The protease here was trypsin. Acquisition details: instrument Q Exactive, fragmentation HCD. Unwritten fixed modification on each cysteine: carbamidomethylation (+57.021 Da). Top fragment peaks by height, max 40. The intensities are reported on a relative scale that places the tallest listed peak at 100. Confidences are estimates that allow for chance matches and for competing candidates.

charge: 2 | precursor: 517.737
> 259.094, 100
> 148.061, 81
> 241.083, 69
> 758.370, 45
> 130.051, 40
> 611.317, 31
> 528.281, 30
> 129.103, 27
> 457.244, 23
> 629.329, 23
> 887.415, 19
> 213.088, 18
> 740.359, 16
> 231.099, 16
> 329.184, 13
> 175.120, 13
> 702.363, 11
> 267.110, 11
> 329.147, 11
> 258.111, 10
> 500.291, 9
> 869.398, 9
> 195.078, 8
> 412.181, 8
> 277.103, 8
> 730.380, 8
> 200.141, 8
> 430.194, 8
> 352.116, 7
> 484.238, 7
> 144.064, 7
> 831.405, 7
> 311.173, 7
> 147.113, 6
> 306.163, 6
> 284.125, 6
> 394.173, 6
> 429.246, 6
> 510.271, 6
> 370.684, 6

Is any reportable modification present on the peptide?
Modifications to report: none.

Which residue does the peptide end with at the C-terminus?
Glutamate, symbol E.

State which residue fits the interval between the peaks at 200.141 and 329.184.
The gap amounts to 129.043; the matching residue is glutamate (E) at residue mass 129.043.

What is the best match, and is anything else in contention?
KAEGAATEEE 99%

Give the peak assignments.
y1-H2O: 130.051
y1: 148.061
b2: 200.141
int TE-H2O: 213.088
int TE: 231.099
int AEG: 258.111
y2-H2O: 259.094
y2: 277.103
b7-H2O++: 306.163
b3-H2O: 311.173
int AEGA: 329.147
b3: 329.184
b8-H2O++: 370.684
a5: 429.246
b5: 457.244
b6-H2O: 510.271
b6: 528.281
b7-H2O: 611.317
b7: 629.329
a8: 730.380
b8-H2O: 740.359
b8: 758.370
b9-H2O: 869.398
b9: 887.415

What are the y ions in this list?
y1 and y2.

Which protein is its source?
Brain acid soluble protein 1 (BASP1, P80723), residues 25 to 34.

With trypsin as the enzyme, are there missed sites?
Yes, 1; the enzyme did not cut after K1.